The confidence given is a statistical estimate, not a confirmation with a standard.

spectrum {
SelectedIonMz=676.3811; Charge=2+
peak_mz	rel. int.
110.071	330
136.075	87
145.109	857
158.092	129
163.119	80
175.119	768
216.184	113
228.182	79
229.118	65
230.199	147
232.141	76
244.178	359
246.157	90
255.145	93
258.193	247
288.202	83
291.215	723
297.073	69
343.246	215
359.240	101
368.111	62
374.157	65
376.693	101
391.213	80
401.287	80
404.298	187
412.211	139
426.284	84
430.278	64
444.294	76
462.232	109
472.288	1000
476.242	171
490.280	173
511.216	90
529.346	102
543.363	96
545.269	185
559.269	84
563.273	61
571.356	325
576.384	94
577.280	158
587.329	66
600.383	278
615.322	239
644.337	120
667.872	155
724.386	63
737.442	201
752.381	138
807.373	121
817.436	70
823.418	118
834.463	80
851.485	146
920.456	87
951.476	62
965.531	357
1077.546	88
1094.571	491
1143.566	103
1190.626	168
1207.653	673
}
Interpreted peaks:
y1 175.119
y2 288.202
y3 401.287
y4 529.346
y5 600.383
y6 737.442
y7 851.485
y8 965.531
y9 1094.571
b1 258.193
b4 615.322
b5 752.381
b5^2 376.693
b6 823.418
b6^2 412.211
b7 951.476
b7^2 476.242
y1-NH3 158.092
y7-NH3 834.463
y9-NH3 1077.546
a1 230.199
a2 359.240
a4 587.329
a5 724.386
prec-NH3^2 667.872
immonium H 110.071
tag ion 145.109
Best candidate: [iTRAQ4plex]-LENNHAQLLR [0.99]
Modified residues: an iTRAQ 4-plex tag on the N-terminus
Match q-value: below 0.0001
Species: Mus musculus
Observed mass: 1350.748 Da
Residues whose order the peaks leave open: none

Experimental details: The origin of the sample is Mus musculus. Proteins were proteolysed with trypsin. Spectrometer: Q Exactive.